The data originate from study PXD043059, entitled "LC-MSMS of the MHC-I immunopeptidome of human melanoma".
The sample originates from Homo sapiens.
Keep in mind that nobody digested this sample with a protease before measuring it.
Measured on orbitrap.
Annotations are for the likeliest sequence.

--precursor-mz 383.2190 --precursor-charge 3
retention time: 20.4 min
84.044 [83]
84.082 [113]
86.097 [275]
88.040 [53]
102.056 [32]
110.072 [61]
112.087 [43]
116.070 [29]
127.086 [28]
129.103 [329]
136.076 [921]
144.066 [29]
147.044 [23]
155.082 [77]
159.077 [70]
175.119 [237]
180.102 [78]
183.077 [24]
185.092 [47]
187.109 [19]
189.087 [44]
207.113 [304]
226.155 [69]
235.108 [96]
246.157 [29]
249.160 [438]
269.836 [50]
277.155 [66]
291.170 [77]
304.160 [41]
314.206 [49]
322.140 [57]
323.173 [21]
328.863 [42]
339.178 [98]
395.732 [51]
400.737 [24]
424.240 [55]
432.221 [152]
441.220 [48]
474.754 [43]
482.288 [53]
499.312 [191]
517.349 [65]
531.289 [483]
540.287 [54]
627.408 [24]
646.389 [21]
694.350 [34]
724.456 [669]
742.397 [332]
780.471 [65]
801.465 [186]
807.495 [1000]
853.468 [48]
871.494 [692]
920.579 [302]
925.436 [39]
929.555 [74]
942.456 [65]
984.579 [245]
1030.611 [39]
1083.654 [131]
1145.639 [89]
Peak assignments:
m/z 84.082: imm K-17
m/z 86.097: imm L/I
m/z 112.087: imm R-17
m/z 136.076: imm Y
m/z 175.119: y1
m/z 226.155: int. PK
m/z 249.160: a2
m/z 277.155: b2
m/z 291.170: y7^3
m/z 314.206: y5^2
m/z 328.863: y8^3
m/z 482.288: y4-17
m/z 499.312: y4
m/z 627.408: y5
m/z 724.456: y6
m/z 807.495: y7-64
m/z 871.494: y7
m/z 920.579: y8-64
m/z 984.579: y8
Best hit: YIM(ox)PKPARR, almost certain, 99%
Modifications: oxidation on M3
Calculated mass: 1146.6332 Da
Error: +1.7 ppm
Matched intensity: 59%
Bonds covered: 6 of 8
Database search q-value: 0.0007
Source protein: Integrator complex subunit 4 (INTS4, Q96HW7)
Position in protein: 955-963
Protein's organism: Homo sapiens
Residues whose order the peaks leave open: P6-R8